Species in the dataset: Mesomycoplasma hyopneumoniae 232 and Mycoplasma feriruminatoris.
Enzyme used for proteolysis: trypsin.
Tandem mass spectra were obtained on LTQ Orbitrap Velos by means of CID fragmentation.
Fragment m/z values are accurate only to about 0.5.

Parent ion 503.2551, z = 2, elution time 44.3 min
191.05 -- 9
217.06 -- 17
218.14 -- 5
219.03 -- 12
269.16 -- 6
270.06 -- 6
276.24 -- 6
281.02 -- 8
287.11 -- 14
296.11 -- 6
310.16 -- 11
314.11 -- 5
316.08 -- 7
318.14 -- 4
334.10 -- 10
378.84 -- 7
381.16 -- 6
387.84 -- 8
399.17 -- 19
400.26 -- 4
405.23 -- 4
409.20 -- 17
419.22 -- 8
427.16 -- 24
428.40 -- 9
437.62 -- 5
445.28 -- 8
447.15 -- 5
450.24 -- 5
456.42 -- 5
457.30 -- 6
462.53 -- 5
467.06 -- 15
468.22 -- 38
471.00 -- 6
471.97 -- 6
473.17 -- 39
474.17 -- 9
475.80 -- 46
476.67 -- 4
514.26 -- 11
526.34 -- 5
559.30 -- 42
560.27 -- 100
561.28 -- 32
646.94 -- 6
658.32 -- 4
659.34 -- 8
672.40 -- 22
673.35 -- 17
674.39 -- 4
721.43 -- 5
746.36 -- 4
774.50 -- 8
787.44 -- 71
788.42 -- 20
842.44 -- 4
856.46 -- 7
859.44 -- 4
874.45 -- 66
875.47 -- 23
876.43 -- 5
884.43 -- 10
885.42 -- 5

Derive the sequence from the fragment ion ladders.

Precursor at m/z 503.2551 and 2+, hence neutral mass 1004.496 Da.

y series | from C-terminus | start H2O + H+ (19.018):
y2 218.14: +199.12 = possibly A + K/Q (order not shown)
y4 445.28: +227.14 = possibly A + R, or K/Q + V, or L/I + N (order not shown)
y5 559.30: +114.02 = N
y6 672.40: +113.10 = L/I
y7 787.44: +115.04 = D
y8 874.45: +87.01 = S
Beyond the last y ion, up to the whole peptide (MH+): 131.05 = M

From the N-terminus, the b series, with one proton (1.007) as its origin:
b2 219.03: +218.02 = possibly A + F, or A + M(+15.99), or M + S (order not shown)
b3 334.10: +115.07 = D
b4 447.15: +113.05 = L/I
b(n) 859.44: +412.29 = a gap of unknown composition
Spacing between the final b ion and MH+ minus water: 128.05 = K/Q

Given the precursor mass, the b ion at 859.44 and the y ion at 218.14 break bonds that are 71.07 apart: A

Partial sequence: MSDLN{227.14}A(K/Q). L stands for leucine or isoleucine, which have the same mass.

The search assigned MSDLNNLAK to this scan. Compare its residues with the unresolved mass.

Gap 227.14 -> NL (227.127)
Calculated mass 1004.496 Da; observed 1004.496 Da.

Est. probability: 99%
Explained peaks: y2 (218.14), y4 (445.28), y5 (559.30), y6 (672.40), y7 (787.44), y8 (874.45), b2 (219.03), b3 (334.10), b4 (447.15), b8 (859.44), y8-H2O (856.46), b3-H2O (316.08), b6-NH3 (658.32), b8-NH3 (842.44), a2 (191.05), a4 (419.22), y8 13C (875.47)